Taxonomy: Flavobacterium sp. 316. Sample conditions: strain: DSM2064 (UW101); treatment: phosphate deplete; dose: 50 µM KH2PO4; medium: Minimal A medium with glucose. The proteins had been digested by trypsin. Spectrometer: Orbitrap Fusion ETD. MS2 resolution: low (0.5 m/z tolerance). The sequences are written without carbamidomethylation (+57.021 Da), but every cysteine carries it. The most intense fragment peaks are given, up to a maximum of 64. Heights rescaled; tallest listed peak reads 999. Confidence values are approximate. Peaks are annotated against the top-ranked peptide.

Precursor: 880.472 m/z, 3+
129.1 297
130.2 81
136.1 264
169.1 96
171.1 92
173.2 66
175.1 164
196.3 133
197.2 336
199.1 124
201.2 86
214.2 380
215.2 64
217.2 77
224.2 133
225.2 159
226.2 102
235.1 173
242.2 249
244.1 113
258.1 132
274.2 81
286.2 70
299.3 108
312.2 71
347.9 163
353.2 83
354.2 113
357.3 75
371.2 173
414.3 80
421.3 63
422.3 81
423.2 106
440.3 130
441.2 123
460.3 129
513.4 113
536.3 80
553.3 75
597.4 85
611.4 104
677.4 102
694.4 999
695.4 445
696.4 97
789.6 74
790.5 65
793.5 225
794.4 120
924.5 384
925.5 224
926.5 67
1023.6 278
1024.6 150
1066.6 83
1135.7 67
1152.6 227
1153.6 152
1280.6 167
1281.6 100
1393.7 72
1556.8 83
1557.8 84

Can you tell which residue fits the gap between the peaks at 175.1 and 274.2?
That is a gap of 99.1, so it matches valine (V) (residue mass 99.1).

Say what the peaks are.
y1 at 175.1; y2 at 274.2; y3 at 460.3; y4 at 597.4; y4++ at 299.3; y5 at 694.4; y5++ at 347.9; y6 at 793.5; y7 at 924.5; y8 at 1023.6; y9 at 1152.6; y10 at 1280.6; y11 at 1393.7; y12 at 1556.8; b2 at 242.2; b3 at 371.2; b5++ at 286.2; b20+++ at 789.6; y5-NH3 at 677.4; b2-H2O at 224.2; b2-NH3 at 225.2; b3-H2O at 353.2; b3-NH3 at 354.2; b5-H2O at 553.3; b6-NH3 at 611.4; b10-NH3 at 1066.6; a2 at 214.2; immonium Y at 136.1; y5 M+1 at 695.4; y6 M+1 at 794.4; y7 M+1 at 925.5; y8 M+1 at 1024.6; y9 M+1 at 1153.6; y10 M+1 at 1281.6; y12 M+1 at 1557.8

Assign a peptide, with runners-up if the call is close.
* QLESLGLDKVYLQEVMVPHWVR - 0.99

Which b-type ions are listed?
b2, b3, b5 and b20.

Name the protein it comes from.
Carboxypeptidase Q (NU08_3908, A0A444VUU4, Flavobacterium anhuiense), residues 71 to 92 (shared; other genes: 1).

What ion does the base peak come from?
m/z 694.4 is labelled y5, which refers to the last 5 residues (PHWVR), charge 1+.